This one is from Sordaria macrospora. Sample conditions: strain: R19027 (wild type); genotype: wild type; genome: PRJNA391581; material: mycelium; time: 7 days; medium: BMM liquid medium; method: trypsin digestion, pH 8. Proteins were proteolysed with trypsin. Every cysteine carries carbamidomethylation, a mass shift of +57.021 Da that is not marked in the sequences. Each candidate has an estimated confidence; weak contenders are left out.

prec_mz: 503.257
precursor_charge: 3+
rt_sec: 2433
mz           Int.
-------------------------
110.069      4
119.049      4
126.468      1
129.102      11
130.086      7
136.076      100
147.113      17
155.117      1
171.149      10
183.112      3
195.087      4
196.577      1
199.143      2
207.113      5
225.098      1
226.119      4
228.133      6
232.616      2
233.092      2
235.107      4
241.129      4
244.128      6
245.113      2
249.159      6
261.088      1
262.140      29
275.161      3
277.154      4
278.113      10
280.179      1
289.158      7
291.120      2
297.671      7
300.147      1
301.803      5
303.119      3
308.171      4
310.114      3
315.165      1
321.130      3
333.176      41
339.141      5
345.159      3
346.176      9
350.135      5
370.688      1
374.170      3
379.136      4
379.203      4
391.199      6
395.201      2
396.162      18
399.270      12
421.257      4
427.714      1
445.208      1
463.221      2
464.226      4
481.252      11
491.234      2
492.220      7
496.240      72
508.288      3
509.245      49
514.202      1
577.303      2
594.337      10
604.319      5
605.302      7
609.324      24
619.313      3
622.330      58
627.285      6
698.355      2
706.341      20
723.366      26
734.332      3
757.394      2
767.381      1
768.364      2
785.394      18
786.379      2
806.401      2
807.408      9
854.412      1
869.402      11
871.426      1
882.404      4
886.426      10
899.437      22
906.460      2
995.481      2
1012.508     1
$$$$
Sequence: NSHGLLYNIYADK
ID confidence: 99%
Mods: none
Calculated mass: 1506.7467 Da
Explained intensity: 82%
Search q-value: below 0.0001
Protein: Glutaminase GtaA (SMACR_06286, A0A8S8ZZ04)
Peak identities: 129.102 y1-H2O; 130.086 y1-NH3; 136.076 Imm-Y; 147.113 y1; 195.087 int(HG); 207.113 int(YA-CO); 225.098 int(SH); 228.133 int(NI); 235.107 int(YA); 244.128 y2-H2O; 245.113 y2-NH3; 249.159 int(LY-CO); 262.140 y2; 277.154 int(LY); 278.113 int(YN); 308.171 int(HGL); 315.165 y3-H2O; 321.130 b3-H2O; 333.176 y3; 339.141 b3; 350.135 int(YAD); 379.136 b4-NH3; 391.199 int(LYN); 395.201 int(SHGL); 396.162 b4; 421.257 int(HGLL); 463.221 int(IYAD); 481.252 a5; 491.234 b5-H2O; 492.220 b5-NH3; 496.240 y4; 509.245 b5; 594.337 a6; 604.319 b6-H2O; 605.302 b6-NH3; 609.324 y5; 622.330 b6; 706.341 y6-NH3; 723.366 y6; 757.394 a7; 767.381 b7-H2O; 768.364 b7-NH3; 785.394 b7; 869.402 y7-NH3; 882.404 b8-NH3; 886.426 y7; 899.437 b8